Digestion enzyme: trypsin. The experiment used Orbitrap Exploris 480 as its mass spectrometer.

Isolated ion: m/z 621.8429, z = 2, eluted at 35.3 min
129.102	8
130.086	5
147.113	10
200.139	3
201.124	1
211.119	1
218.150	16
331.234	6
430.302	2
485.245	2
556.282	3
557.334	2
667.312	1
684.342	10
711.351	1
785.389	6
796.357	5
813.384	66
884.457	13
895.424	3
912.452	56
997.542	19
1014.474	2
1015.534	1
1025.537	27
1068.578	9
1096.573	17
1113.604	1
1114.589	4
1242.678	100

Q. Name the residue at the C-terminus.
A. Lysine, i.e. K.

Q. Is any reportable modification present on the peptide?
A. None to report.

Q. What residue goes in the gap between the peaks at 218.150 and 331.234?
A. The spacing of 113.084 matches leucine or isoleucine (L/I), whose residue mass is 113.084.

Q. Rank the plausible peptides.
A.
1. ARQEAQEVIAK (confidence 99%)

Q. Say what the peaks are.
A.
y1-H2O: 129.10
y1-NH3: 130.09
y1: 147.11
y2-H2O: 200.14
y2-NH3: 201.12
b2-NH3: 211.12
y2: 218.15
y3: 331.23
y4: 430.30
b4: 485.25
b5: 556.28
b6-NH3: 667.31
b6: 684.34
a7: 785.39
b7-NH3: 796.36
b7: 813.38
a8: 884.46
b8-NH3: 895.42
b8: 912.45
a9: 997.54
y9: 1015.53
b9: 1025.54
a10: 1068.58
b10: 1096.57
p: 1242.68

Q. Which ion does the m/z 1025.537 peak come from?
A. The peak at m/z 1025.537 is assigned to b9, which represents the first 9 residues (ARQEAQEVI), charge 1+.

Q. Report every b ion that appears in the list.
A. b4, b5, b6, b7, b8, b9 and b10.